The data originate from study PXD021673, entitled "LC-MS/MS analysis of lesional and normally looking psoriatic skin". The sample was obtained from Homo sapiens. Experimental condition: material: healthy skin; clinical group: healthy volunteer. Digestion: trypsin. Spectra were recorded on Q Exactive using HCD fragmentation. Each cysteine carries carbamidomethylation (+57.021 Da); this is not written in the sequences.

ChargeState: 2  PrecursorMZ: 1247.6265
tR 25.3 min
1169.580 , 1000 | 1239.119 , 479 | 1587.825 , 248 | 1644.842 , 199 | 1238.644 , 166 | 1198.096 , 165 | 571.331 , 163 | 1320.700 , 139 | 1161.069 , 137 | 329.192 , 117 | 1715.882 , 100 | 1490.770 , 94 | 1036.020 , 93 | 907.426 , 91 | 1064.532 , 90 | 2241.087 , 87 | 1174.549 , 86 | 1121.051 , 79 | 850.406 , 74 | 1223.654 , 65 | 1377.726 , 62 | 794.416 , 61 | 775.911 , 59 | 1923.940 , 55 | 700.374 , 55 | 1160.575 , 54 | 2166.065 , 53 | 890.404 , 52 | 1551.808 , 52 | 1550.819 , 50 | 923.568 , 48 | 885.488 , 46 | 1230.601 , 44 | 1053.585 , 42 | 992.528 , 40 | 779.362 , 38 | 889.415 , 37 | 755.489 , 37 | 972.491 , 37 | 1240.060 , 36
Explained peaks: 329.192 = y3 +GPR, 571.331 = y6 +GGK, 700.374 = y7 +E, 885.488 = y9 +GK, 1053.585 = y11 +PA, 1223.654 = y13 +P[+15.9949]G, 1320.700 = y14 +P, 1377.726 = y15 +G, 1490.770 = y16 +P[+15.9949], 1587.825 = y17 +P, 794.416 = y17 2+, 1644.842 = y18 +G, 1715.882 = y19 +A, 1036.020 = y23 2+, 1064.532 = y24 2+ +G, 2241.087 = y25 +P[+15.9949], 1121.051 = y25 2+, 1169.580 = y26 2+ +P, 1198.096 = y27 2+ +G, 779.362 = b9, 850.406 = b10 +A, 907.426 = b11 +G, 1174.549 = b14 +PP[+15.9949]G, 1923.940 = b22, 2166.065 = b25 +GGK, 1160.575 = b27 2+ +GP, 1161.069 = y26-NH3 2+, 889.415 = b11-H2O, 890.404 = b11-NH3, 1239.119 = prec-NH3 2+
Call: VGPP[+15.9949]GPSGNAGPP[+15.9949]GPP[+15.9949]GPAGKEGGKGPR
Reliability: moderate, 75%
Competing matches: none